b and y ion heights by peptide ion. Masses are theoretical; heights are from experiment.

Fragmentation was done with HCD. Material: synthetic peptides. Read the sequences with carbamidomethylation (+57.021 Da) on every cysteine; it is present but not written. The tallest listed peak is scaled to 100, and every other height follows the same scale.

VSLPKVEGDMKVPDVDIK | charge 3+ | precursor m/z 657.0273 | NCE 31
147.1128[31] (y1)
187.1077[22] (b2)
260.1969[65] (y2)
300.1918[2] (b3)
343.6896[5] (y6^2)
375.2238[8] (y3)
393.2238[3] (y7^2)
457.2713[3] (y8^2)
474.2922[18] (y4)
522.7916[17] (y9^2)
525.3395[2] (b5)
580.3050[2] (y10^2)
589.3192[4] (y5)
592.8208[5] (b11^2)
608.8157[3] (y11^2)
624.4079[3] (b6)
642.3550[18] (b12^2)
673.3370[1] (y12^2)
686.3719[100] (y6)
722.8712[8] (y13^2)
748.3949[5] (b14^2)
753.4505[5] (b7)
785.4404[27] (y7)
786.9187[5] (y14^2)
835.4451[45] (y15^2)
855.4426[15] (b16^2)
891.9871[5] (y16^2)
913.5353[5] (y8)
925.4989[18] (b9)
935.5032[9] (y17^2)
1044.5758[3] (y9)
1056.5394[8] (b10)
1184.6344[6] (b11)
1216.6241[3] (y11)
1283.7028[4] (b12)
1345.6667[2] (y12)
1444.7352[2] (y13)

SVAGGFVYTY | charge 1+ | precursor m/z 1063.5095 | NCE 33
182.0812[9] (y1)
187.1077[26] (b2)
258.1448[15] (b3)
283.1288[50] (y2)
315.1663[12] (b4)
372.1878[38] (b5)
446.1922[18] (y3)
519.2562[100] (b6)
618.3246[35] (b7)
781.3879[6] (b8)

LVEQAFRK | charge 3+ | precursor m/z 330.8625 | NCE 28
147.1128[14] (y1)
213.1598[11] (b2)
225.6448[2] (y3^2)
261.1634[7] (y4^2)
303.2139[16] (y2)
325.1927[10] (y5^2)
389.7140[27] (y6^2)
439.2481[30] (y7^2)
450.2823[42] (y3)
521.3195[98] (y4)
649.3780[100] (y5)
778.4206[51] (y6)